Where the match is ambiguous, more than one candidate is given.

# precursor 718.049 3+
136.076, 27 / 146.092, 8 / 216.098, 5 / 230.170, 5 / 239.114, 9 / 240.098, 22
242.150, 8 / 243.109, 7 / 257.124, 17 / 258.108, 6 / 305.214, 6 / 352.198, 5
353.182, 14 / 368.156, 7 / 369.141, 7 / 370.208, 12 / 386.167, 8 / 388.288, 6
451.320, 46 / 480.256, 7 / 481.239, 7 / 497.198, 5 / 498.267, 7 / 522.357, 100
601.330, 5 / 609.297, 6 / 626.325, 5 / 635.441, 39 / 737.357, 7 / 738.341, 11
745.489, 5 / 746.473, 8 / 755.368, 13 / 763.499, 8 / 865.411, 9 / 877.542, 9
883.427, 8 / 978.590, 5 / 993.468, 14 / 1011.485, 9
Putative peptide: QQLQQEQQYTNQLAK(tmtpro) (very strong, 99%)
Modified residues: a TMTpro tag on K15
Monoisotopic mass: 2151.1245 Da
Share of listed intensity explained: 93%
Bond coverage: 13 of 14
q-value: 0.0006
Source protein: Syntaxin-7 (Stx7, O70257)
Species: Rattus norvegicus
Order taken from the database: none
Fragment matches:
136.076, 27 Imm-Y / 146.092, 8 unassigned / 216.098, 5 internal TN / 230.170, 5 unassigned / 239.114, 9 b2-H2O / 240.098, 22 b2-NH3
242.150, 8 internal QL / 243.109, 7 internal NQ / 257.124, 17 b2 / 258.108, 6 internal QE / 305.214, 6 tag ion / 352.198, 5 b3-H2O
353.182, 14 b3-NH3 / 368.156, 7 internal QQE-H2O / 369.141, 7 unassigned / 370.208, 12 b3 / 386.167, 8 internal QQE / 388.288, 6 unassigned
451.320, 46 y1 / 480.256, 7 b4-H2O / 481.239, 7 b4-NH3 / 497.198, 5 unassigned / 498.267, 7 b4 / 522.357, 100 y2
601.330, 5 unassigned / 609.297, 6 b5-NH3 / 626.325, 5 b5 / 635.441, 39 y3 / 737.357, 7 b6-H2O / 738.341, 11 b6-NH3
745.489, 5 y4-H2O / 746.473, 8 y4-NH3 / 755.368, 13 b6 / 763.499, 8 y4 / 865.411, 9 b7-H2O / 877.542, 9 y5
883.427, 8 b7 / 978.590, 5 y6 / 993.468, 14 b8-H2O / 1011.485, 9 b8

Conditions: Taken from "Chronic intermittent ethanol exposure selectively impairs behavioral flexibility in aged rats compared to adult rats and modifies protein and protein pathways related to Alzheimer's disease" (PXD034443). organism=Rattus norvegicus. Proteolysis was carried out with trypsin. For these measurements the instrument was Q Exactive HF.